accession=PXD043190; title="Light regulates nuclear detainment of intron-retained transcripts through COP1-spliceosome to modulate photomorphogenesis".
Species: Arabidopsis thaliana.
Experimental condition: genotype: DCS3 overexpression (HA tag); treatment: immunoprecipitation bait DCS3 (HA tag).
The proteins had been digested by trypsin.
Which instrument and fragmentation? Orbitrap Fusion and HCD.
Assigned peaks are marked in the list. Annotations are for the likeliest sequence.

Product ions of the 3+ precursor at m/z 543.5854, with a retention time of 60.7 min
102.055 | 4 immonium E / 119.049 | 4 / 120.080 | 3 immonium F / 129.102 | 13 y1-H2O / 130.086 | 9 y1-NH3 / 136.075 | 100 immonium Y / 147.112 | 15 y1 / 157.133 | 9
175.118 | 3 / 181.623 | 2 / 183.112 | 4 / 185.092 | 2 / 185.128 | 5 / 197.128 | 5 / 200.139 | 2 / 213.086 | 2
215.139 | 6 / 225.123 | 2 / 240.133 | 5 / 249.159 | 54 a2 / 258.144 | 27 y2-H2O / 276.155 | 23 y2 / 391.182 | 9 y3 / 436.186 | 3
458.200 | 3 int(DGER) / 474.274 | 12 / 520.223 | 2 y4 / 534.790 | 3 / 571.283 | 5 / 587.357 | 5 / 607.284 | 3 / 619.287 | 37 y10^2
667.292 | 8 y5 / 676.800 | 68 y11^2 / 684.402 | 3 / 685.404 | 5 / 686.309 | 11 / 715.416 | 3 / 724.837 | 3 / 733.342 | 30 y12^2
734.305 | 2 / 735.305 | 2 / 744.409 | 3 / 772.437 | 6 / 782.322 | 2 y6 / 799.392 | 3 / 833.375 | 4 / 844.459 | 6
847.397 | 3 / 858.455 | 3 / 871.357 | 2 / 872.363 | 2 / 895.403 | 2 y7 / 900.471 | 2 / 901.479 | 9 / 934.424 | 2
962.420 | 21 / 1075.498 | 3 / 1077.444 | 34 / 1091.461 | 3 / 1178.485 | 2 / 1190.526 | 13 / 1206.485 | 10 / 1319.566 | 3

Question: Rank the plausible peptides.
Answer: YLDGERLDFEDEK, probability 99%

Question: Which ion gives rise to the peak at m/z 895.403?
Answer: The m/z 895.403 peak is y7, meaning the last 7 residues (LDFEDEK), charge 1+.

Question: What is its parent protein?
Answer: RING-type E3 ubiquitin transferase (AT9943_LOCUS12894, A0A7G2ERR4), residues 114 to 126; the same sequence is also encoded elsewhere (other genes: 1).

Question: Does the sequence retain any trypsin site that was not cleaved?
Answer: Missed cleavages: 1; C-terminal to R6.

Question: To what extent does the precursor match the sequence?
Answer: The m/z should be 543.5861 in theory, so the error is -1.4 ppm.